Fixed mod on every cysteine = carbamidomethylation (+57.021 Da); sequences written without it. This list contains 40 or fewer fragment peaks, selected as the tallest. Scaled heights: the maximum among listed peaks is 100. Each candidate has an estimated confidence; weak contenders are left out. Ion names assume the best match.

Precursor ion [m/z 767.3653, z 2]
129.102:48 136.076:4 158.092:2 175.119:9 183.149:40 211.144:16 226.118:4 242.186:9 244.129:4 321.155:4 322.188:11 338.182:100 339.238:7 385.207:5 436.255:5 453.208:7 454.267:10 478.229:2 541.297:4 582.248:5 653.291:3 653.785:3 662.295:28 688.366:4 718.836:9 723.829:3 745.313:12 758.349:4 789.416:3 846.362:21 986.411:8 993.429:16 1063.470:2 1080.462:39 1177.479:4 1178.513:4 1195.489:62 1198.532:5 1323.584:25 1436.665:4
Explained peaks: 175.119: y1 +R, 338.182: y2 +Y, 453.208: y3 +D, 582.248: y4 +E, 745.313: y5 +Y, 846.362: y6 +T, 993.429: y7 +F, 1080.462: y8 +S, 1195.489: y9 +D, 1323.584: y10 +K, 662.295: y10²⁺, 1436.665: y11 +L, 718.836: y11²⁺, 211.144: b2 +PL, 339.238: b3 +K, 454.267: b4 +D, 541.297: b5 +S, 688.366: b6 +F, 789.416: b7 +T, 158.092: y1-NH3, 321.155: y2-NH3, 1177.479: y9-H2O, 653.291: y10-H2O²⁺, 653.785: y10-NH3²⁺, 436.255: b4-H2O, 183.149: a2, 242.186: LK internal, 244.129: KD internal, 478.229: KDSF internal, 136.076: Imm-Y
ID: PLKDSFTYEDYR [99%]
Modifications: none
Chemical formula: C70H100N16O23
Calculated mass: 1532.7147 Da
Mass error: +0.9 ppm
Share of listed intensity explained: 83%
Cleavages seen: 11 of 11
Neutral mass: 1532.716 Da
Order not shown by the fragments: none

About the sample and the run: Derived from Homo sapiens. Frag. method: HCD.